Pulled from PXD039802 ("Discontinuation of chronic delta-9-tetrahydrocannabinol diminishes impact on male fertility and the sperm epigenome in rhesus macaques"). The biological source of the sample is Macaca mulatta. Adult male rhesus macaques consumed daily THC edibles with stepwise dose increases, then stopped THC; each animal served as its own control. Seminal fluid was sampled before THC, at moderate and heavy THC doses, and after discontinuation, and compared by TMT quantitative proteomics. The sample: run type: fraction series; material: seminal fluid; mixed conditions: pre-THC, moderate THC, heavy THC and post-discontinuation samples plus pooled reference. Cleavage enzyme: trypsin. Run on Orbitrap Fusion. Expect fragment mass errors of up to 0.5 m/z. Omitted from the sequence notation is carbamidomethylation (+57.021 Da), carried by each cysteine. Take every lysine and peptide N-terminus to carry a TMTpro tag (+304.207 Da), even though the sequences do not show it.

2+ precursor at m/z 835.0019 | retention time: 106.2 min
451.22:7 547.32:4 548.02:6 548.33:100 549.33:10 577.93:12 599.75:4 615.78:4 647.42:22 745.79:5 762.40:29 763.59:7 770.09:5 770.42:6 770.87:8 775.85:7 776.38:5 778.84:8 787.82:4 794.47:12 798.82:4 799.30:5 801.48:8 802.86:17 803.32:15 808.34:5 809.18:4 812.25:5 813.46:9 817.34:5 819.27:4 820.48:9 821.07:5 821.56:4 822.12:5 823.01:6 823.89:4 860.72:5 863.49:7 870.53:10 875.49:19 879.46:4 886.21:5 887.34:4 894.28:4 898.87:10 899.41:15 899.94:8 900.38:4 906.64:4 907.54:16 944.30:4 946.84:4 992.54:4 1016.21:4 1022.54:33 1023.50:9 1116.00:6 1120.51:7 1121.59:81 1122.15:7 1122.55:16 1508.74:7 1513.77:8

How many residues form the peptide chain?
Residue count: 9.

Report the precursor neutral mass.
By the relation M = (m/z − 1.00728) × 2, M is 1667.989 Da.

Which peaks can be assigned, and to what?
y1 at 451.22, y4 at 794.47, y5 at 907.54, b4 at 762.40, b5 at 875.49, y2 or b2 at 548.33, y3 or b3 at 647.42, y6 or b6 at 1022.54, y7 or b7 at 1121.59, b4 13C at 763.59

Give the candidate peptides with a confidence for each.
#1 GWVDLFVPK (secure, 99%)